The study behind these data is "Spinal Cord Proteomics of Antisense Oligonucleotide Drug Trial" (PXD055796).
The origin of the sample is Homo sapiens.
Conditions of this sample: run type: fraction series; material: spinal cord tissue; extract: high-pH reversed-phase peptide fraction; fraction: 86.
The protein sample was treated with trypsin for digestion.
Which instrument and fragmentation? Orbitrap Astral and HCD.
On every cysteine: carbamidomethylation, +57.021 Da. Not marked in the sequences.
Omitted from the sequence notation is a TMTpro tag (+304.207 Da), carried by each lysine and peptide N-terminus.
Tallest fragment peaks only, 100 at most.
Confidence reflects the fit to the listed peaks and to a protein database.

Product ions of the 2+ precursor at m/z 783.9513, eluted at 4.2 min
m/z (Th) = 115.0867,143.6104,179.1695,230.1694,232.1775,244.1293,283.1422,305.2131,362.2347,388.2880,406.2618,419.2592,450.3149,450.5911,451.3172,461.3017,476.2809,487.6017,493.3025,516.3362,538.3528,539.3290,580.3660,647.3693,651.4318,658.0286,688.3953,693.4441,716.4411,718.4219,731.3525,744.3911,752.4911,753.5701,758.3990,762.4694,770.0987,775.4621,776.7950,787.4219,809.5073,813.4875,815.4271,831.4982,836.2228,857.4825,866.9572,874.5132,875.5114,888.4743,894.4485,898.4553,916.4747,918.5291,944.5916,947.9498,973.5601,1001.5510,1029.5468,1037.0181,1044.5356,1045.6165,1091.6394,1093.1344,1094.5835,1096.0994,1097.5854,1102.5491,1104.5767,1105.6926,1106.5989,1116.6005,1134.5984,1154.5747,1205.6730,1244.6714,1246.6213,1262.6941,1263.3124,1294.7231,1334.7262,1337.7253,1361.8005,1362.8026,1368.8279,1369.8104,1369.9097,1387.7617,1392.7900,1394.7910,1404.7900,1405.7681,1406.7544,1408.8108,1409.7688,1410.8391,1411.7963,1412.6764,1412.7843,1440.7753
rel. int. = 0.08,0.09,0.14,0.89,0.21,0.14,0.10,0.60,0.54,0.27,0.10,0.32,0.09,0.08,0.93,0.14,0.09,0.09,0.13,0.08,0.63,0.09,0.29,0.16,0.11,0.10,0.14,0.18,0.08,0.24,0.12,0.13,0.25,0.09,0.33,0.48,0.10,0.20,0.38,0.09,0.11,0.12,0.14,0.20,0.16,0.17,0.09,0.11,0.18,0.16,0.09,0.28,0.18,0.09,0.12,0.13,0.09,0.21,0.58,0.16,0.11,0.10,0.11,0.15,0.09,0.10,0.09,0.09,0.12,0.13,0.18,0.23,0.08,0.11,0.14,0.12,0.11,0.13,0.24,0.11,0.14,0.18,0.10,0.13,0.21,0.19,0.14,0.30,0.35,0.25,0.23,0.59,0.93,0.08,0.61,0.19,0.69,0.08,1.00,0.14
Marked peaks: 451.3172 -> y1+, 538.3528 -> y2+, 651.4318 -> y3+, 752.4911 -> y4+, 809.5073 -> y5+, 1106.5989 -> y8+, 1205.6730 -> y9+, 362.2347 -> b1+, 461.3017 -> b2+, 647.3693 -> b4+, 758.3990 -> b5+, 815.4271 -> b6+, 916.4747 -> b7+, 1029.5468 -> b8+, 1116.6005 -> b9+, 973.5601 -> y7-H2O+, 898.4553 -> b7-H2O+, 888.4743 -> a7+, 305.2131 -> intact tag
Sequence: GVDAQ[Ammonia-loss]GTLSK
Confidence: 0.90
PTMs: ammonia loss on Q5
Monoisotopic mass: 1565.8910 Da
Precursor mass error: -1.9 ppm
Matched intensity: 27%
Bond coverage: 8 of 9
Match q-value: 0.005
Protein: Myelin basic protein (MBP, P02686)
Location: 277-286
Protein's organism: Homo sapiens
Measured neutral mass: 1565.888 Da
Order not fixed by the main ion series: D3-A4